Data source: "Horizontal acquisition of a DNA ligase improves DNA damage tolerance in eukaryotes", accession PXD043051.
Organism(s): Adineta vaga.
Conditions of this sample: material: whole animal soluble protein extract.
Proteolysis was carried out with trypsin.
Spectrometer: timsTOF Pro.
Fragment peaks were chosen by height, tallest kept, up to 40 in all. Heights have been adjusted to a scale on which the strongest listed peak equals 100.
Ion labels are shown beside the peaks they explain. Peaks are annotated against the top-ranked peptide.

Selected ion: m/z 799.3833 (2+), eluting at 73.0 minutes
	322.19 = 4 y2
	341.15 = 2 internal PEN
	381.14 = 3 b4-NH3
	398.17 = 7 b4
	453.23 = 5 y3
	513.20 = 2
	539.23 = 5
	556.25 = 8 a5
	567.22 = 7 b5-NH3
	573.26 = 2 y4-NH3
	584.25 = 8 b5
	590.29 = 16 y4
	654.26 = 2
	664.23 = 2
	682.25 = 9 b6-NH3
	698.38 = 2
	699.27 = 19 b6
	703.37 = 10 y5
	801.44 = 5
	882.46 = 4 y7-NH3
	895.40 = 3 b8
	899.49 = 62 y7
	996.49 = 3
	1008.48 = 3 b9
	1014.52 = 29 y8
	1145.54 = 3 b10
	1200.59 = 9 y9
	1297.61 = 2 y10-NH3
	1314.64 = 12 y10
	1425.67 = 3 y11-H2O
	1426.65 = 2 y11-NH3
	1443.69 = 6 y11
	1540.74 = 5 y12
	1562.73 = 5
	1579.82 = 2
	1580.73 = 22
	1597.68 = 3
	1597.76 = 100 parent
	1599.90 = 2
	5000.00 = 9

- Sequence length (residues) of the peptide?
  Length: 13 residues.

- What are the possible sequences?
  GPENWDPVLHMFR
How sure: 0.99

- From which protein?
  Uncharacterized protein (EDS130_LOCUS15133, A0A814H6Z1, Adineta ricciae), residues 66 to 78; the same sequence is also encoded elsewhere (other genes: 14).

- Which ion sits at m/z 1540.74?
  m/z 1540.74 represents y12, namely the last 12 residues (PENWDPVLHMFR), charge 1+.